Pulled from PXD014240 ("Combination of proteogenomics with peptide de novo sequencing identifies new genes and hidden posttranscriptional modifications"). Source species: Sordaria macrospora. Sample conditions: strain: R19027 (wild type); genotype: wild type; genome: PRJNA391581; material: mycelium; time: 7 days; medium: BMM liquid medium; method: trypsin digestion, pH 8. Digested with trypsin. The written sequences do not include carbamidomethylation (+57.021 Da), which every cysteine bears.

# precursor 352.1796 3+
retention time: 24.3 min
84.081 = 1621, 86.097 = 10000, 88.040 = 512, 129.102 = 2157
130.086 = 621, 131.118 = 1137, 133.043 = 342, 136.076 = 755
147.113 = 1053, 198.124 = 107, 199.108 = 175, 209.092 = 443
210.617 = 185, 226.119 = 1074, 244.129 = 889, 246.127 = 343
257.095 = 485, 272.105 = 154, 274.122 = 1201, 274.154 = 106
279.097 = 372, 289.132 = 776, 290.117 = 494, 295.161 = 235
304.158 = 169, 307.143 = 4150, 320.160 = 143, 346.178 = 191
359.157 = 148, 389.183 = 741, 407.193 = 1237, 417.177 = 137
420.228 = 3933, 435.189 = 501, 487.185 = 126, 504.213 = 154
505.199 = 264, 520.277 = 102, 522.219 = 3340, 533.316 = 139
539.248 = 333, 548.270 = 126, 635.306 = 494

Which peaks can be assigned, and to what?
147.113 y1 +K | 307.143 y2 +C | 420.228 y3 +L | 210.617 y3 2+ | 533.316 y4 +I | 244.129 b2 +DK | 407.193 b3 +Y | 522.219 b4 +D | 635.306 b5 +I | 129.102 y1-H2O | 130.086 y1-NH3 | 289.132 y2-H2O | 290.117 y2-NH3 | 226.119 b2-H2O | 389.183 b3-H2O | 504.213 b4-H2O | 88.040 a1 | 346.178 prec-H2O 3+ | 246.127 LC-CO internal | 274.122 LC internal | 279.097 YD internal | 520.277 KYDI internal | 84.081 imm. K-NH3 | 86.097 imm. L/I | 133.043 imm. C(cam) | 136.076 imm. Y

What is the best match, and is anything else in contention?
DKYDILCK [near certain]

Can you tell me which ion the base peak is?
The ion at m/z 86.097 is imm. L/I, corresponding to the immonium ion of leucine or isoleucine.